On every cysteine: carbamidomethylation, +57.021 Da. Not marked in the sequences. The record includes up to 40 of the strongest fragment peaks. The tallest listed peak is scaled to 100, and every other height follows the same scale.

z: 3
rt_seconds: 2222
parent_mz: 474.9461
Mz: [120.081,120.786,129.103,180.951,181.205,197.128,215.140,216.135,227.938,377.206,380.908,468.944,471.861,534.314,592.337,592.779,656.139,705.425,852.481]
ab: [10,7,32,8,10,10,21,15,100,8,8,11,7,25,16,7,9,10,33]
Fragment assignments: y3 at 377.21; y5 at 592.34; y6 at 705.43; y7 at 852.48; y9^2+ at 534.31; y1-H2O at 129.10; a2 at 215.14; p-H2O^3+ at 468.94; Imm-F at 120.08
ID: ELISKFLSKTEK [90%]
Chemical formula: C65H111N15O20
Calculated monoisotopic mass: 1421.8130 Da
Precursor error: +2.4 ppm
Protein match: Alpha-1-antiproteinase S (LOC101717359, G5B496)
Protein positions: 291-302
Organism: Heterocephalus glaber

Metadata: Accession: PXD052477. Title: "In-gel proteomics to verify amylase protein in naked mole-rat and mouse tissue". The study covers Mus musculus and Heterocephalus glaber. Sample conditions: extract: in-gel tryptic digest. Protein digestion was performed with trypsin. Instrument: Orbitrap Exploris 480; fragmentation: HCD.